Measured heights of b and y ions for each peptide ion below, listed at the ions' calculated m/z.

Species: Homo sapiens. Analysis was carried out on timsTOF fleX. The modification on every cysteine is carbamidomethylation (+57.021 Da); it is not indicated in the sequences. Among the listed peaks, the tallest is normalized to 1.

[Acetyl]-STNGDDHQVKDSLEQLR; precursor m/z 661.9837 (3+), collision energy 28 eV
Mz=416.262 int=0.486 ion=y3
Mz=545.304 int=0.614 ion=y4
Mz=658.388 int=1.000 ion=y5
Mz=734.381 int=0.643 ion=y12²⁺
Mz=745.420 int=0.286 ion=y6
Mz=820.405 int=0.829 ion=y14²⁺
Mz=860.447 int=0.929 ion=y7
Mz=988.542 int=0.143 ion=y8
Mz=1215.669 int=0.129 ion=y10

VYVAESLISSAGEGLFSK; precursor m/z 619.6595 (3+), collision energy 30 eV
Mz=362.207 int=0.442 ion=b3
Mz=381.213 int=0.471 ion=y3
Mz=448.230 int=1.000 ion=y9²⁺
Mz=551.319 int=0.202 ion=y5
Mz=562.287 int=0.539 ion=b5
Mz=649.319 int=0.914 ion=b6
Mz=680.361 int=0.212 ion=y6
Mz=737.383 int=0.692 ion=y7
Mz=762.403 int=0.654 ion=b7
Mz=808.420 int=0.586 ion=y8
Mz=875.487 int=0.356 ion=b8
Mz=895.452 int=0.289 ion=y9
Mz=982.484 int=0.827 ion=y10
Mz=1095.568 int=0.279 ion=y11
Mz=1295.684 int=0.221 ion=y13
Mz=1306.652 int=0.279 ion=b13
Mz=1424.727 int=0.087 ion=y14

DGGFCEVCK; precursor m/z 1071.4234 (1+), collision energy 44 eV
Mz=307.143 int=0.153 ion=y2
Mz=666.219 int=1.000 ion=b6
Mz=765.287 int=0.915 ion=b7
Mz=899.375 int=0.661 ion=y7
Mz=925.318 int=0.796 ion=b8
Mz=956.396 int=0.407 ion=y8

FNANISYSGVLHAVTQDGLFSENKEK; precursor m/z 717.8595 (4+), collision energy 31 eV
Mz=262.119 int=0.395 ion=b2
Mz=447.199 int=0.198 ion=b4
Mz=518.293 int=0.271 ion=y4
Mz=526.275 int=0.691 ion=y9²⁺
Mz=560.283 int=0.852 ion=b5
Mz=647.315 int=0.271 ion=b6
Mz=647.336 int=0.729 ion=y5
Mz=734.368 int=0.629 ion=y6
Mz=737.378 int=0.432 ion=b14²⁺
Mz=783.394 int=0.963 ion=y14²⁺
Mz=881.436 int=0.333 ion=y7
Mz=908.465 int=0.741 ion=y16²⁺
Mz=937.955 int=0.753 ion=b18²⁺
Mz=1030.026 int=1.000 ion=y19²⁺
Mz=1051.542 int=0.494 ion=y9
Mz=1155.074 int=0.778 ion=y21²⁺
Mz=1166.569 int=0.111 ion=y10

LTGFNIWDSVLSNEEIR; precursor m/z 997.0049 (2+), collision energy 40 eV
Mz=419.229 int=0.460 ion=b4
Mz=533.272 int=0.220 ion=b5
Mz=546.288 int=0.750 ion=y4
Mz=646.356 int=0.390 ion=b6
Mz=660.331 int=0.580 ion=y5
Mz=747.363 int=0.450 ion=y6
Mz=832.435 int=0.770 ion=b7
Mz=860.447 int=0.670 ion=y7
Mz=947.462 int=0.400 ion=b8
Mz=1034.494 int=0.680 ion=b9
Mz=1133.563 int=0.570 ion=b10
Mz=1161.575 int=1.000 ion=y10
Mz=1347.654 int=0.400 ion=y11